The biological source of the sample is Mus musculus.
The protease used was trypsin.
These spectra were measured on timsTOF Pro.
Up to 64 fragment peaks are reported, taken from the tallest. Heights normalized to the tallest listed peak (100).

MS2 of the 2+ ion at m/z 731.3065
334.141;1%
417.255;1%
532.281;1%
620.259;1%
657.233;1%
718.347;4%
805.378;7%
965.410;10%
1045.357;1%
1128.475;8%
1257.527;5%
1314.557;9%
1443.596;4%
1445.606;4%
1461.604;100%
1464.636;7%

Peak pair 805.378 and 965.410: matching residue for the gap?
The spacing of 160.032 matches cysteine (C) with carbamidomethylation, whose residue mass is 160.031.

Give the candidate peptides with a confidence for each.
FGEYC[+57.0215]SGEDGKGR
ID confidence: 99%
Runners-up: -

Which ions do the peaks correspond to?
417.255 y4, 532.281 y5, 718.347 y7, 805.378 y8, 965.410 y9, 1128.475 y10, 1257.527 y11, 334.141 b3, 657.233 b5, 1045.357 b9, 620.259 y11-H2O++, 1461.604 p

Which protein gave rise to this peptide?
Uncharacterized protein KIAA0513 (Kiaa0513, Q8R0A7), residues 121 to 133 (other genes whose proteins hold it: 1).